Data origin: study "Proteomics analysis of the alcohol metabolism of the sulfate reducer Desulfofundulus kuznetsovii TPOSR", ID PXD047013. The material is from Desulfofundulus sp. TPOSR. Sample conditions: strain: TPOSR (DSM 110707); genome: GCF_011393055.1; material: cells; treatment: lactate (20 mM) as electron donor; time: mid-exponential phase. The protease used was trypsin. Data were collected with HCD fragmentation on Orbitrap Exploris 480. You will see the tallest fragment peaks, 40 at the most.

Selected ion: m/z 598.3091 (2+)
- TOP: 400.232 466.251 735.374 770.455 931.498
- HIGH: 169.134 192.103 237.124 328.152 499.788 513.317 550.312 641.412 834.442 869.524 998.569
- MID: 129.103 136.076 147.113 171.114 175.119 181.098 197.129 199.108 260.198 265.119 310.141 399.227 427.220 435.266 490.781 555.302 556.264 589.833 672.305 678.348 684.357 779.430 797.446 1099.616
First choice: YTPVGGTMELK
Confidence in the match: 0.99
Chemical formula: C53H86N12O17S; Error: +6.8 ppm; Share of listed intensity explained: 36%; Backbone bonds with an ion: 6 of 10; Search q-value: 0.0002; From protein: Aminotransferase (SAMN02745219_00479, A0A1M6BQT0); Protein positions: 63-73; Order not fixed by the main ion series: Y1-T2, G6-E9
Fragment annotation:
| m/z | ion |
|---|---|
| 129.103 | y1-H2O |
| 136.076 | Y immonium |
| 147.113 | y1 |
| 237.124 | a2 |
| 260.198 | y2 |
| 265.119 | b2 |
| 466.251 | y9++ |
| 678.348 | y6 |
| 735.374 | y7 |
| 834.442 | y8 |
| 931.498 | y9 |